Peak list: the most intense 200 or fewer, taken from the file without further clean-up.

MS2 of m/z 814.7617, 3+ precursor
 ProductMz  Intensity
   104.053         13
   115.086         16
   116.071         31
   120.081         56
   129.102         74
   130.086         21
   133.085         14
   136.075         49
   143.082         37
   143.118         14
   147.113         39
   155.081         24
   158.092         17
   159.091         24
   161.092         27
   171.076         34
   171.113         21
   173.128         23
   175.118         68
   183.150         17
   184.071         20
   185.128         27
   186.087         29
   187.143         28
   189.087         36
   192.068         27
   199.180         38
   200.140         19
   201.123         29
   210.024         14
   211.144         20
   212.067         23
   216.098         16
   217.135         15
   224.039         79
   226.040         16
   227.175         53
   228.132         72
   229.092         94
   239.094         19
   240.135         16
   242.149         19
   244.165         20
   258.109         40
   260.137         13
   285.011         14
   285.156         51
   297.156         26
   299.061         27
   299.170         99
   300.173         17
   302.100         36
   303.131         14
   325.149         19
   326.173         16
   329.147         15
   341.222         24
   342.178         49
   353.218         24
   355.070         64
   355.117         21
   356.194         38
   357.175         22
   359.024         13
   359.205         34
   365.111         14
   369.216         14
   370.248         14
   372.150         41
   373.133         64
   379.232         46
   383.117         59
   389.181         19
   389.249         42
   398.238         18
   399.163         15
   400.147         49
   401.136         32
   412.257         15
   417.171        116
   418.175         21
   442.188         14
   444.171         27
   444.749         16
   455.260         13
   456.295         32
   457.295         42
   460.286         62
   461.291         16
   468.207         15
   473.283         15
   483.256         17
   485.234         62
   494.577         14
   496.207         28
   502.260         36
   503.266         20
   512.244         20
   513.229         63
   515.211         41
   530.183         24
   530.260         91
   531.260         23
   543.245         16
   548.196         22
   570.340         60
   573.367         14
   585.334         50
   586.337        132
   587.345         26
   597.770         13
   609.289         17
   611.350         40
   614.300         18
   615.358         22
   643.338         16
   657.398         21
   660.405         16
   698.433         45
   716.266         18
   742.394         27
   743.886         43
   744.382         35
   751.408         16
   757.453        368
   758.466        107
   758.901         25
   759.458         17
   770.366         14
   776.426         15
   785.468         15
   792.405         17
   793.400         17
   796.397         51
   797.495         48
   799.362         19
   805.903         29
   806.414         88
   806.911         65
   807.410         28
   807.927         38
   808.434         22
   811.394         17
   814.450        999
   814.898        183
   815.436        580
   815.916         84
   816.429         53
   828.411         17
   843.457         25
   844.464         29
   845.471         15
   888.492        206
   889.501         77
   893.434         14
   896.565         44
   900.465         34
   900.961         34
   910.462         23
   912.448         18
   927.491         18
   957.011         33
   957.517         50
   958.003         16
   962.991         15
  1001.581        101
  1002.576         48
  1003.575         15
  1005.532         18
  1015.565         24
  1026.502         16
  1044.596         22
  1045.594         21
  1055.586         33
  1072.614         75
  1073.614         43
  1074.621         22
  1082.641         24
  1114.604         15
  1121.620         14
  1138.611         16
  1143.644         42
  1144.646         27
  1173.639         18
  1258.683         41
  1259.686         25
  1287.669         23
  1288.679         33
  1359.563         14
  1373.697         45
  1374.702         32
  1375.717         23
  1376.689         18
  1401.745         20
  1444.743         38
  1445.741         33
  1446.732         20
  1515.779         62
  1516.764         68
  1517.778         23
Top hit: STNNIINAVAADDAAIMPSIANKK [firm]
Modifications: none; Chemical formula: C103H176N30O36S; Precursor mass error: +2.0 ppm; Cleavages seen: 21 of 23
Ion assignments: 147.11 -> y1; 389.25 -> y3; 460.29 -> y4; 573.37 -> y5; 660.41 -> y6; 757.45 -> y7; 379.23 -> y7++; 888.49 -> y8; 444.75 -> y8++; 1001.58 -> y9; 1072.61 -> y10; 1143.64 -> y11; 1258.68 -> y12; 1373.70 -> y13; 1444.74 -> y14; 1515.78 -> y15; 807.93 -> y16++; 843.46 -> y17++; 900.47 -> y18++; 957.01 -> y19++; 189.09 -> b2; 303.13 -> b3; 417.17 -> b4; 530.26 -> b5; 643.34 -> b6; 828.41 -> b8; 927.49 -> b9; 129.10 -> y1-H2O; 130.09 -> y1-NH3; 1055.59 -> y10-NH3; 171.08 -> b2-H2O; 399.16 -> b4-H2O; 400.15 -> b4-NH3; 512.24 -> b5-H2O; 513.23 -> b5-NH3; 811.39 -> b8-NH3; 910.46 -> b9-NH3; 161.09 -> a2; 502.26 -> a5; 242.15 -> internal AVA; 258.11 -> internal AAD; 285.16 -> internal NAV; 299.17 -> internal INA; 302.10 -> internal ADD; 342.18 -> internal NNI; 356.19 -> internal NAVA; 357.18 -> internal VAAD; 373.13 -> internal AADD; 398.24 -> internal INAV; 412.26 -> internal IINA; 455.26 -> internal NNII; 483.26 -> internal PSIAN; 611.35 -> internal PSIANK; 104.05 -> M immonium; 300.17 -> internal INA M+1; 418.18 -> b4 M+1; 461.29 -> y4 M+1; 503.27 -> a5 M+1; 531.26 -> b5 M+1; 808.43 -> y16++ M+1; 889.50 -> y8 M+1; 900.96 -> y18++ M+1; 957.52 -> y19++ M+1; 1002.58 -> y9 M+1; 1003.58 -> y9 M+2; 1073.61 -> y10 M+1; 1074.62 -> y10 M+2; 1144.65 -> y11 M+1; 1259.69 -> y12 M+1; 1374.70 -> y13 M+1; 1375.72 -> y13 M+2; 1445.74 -> y14 M+1; 1446.73 -> y14 M+2

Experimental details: The sample was digested using trypsin. MS/MS acquired on Q Exactive HF.